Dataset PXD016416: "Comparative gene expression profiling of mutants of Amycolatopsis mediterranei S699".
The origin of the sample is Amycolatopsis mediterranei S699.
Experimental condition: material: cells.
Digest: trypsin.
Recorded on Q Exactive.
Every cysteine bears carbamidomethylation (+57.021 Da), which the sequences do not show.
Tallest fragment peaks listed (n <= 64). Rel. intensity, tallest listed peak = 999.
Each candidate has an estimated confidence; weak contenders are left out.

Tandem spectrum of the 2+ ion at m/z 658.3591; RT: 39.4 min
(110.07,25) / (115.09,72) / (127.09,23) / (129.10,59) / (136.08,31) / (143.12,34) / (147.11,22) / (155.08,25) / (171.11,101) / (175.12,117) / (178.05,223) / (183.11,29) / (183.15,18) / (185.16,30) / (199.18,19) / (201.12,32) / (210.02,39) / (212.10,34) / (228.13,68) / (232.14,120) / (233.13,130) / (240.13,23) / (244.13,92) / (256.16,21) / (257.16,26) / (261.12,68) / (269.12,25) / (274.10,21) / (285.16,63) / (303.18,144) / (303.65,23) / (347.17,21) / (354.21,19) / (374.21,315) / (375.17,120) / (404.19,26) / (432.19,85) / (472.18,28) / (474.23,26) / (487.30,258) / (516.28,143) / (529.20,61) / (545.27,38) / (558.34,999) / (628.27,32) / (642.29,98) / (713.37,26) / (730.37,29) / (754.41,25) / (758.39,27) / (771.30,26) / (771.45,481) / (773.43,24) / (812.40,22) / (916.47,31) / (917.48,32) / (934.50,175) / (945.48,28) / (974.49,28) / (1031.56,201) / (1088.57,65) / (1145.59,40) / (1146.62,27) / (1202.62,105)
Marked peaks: y1 175.12, y2 232.14, y3 303.18, y4 374.21, y5 487.30, y6 558.34, y8 771.45, y9 934.50, y10 1031.56, y10 2+ 516.28, y13 1202.62, b2 171.11, b3 228.13, b4 285.16, b6 545.27, b8 758.39, y8-NH3 754.41, y9-NH3 917.48, b7-NH3 642.29, b9-NH3 812.40, a2 143.12, a4 257.16, int GP-CO 127.09, int GP 155.08, int GGP 212.10, int PY-CO 233.13, int ALA 256.16, int PY 261.12, int GGGP 269.12, int PYN 375.17, int GPYN 432.19, int PYNV 474.23, imm Y 136.08
Top hit: LGGGPYNVALAAGR, probability 0.99
PTMs: none | Molecular formula: C58H94N18O17 | Theoretical neutral mass: 1314.7044 Da | Precursor mass error: -0.6 ppm | Share of listed intensity explained: 77% | Backbone bonds with an ion: 12 of 13 | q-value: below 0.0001 | Taxon: Amycolatopsis mediterranei | Observed mass: 1314.704 Da